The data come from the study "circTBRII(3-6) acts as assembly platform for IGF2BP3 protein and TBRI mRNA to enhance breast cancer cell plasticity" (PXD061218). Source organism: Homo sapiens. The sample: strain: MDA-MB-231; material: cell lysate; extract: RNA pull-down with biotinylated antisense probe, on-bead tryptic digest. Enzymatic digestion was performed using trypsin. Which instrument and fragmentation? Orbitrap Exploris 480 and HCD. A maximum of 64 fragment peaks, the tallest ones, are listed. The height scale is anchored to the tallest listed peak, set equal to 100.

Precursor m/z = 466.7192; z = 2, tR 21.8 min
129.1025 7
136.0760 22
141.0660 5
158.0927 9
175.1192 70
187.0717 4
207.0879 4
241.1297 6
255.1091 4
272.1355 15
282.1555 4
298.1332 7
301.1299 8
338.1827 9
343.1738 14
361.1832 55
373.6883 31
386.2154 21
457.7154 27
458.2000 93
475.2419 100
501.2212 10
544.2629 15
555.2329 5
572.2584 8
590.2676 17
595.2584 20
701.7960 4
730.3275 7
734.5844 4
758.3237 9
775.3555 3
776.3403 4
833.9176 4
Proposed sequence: RDADHYR
Confidence: fair
Lower-ranked matches: RDAHDYR - speculative
The order of two neighbouring residues is in doubt.
Interpreted peaks (first sequence): 475.24 -> y(3) | 458.20 -> b(4) | 175.12 -> y(1) | 457.72 -> parent-H2O 2+ | 136.08 -> immonium Y | 595.26 -> b(5) | 590.27 -> y(4) | 272.14 -> b(2) | 343.17 -> b(3) | 158.09 -> y(1)-NH3 | 338.18 -> y(2) | 758.32 -> b(6) | 572.26 -> y(4)-H2O | 301.13 -> internal HY | 730.33 -> a(6) | 298.13 -> b(5) 2+ | 255.11 -> b(2)-NH3 | 187.07 -> internal DA | 776.34 -> y(6)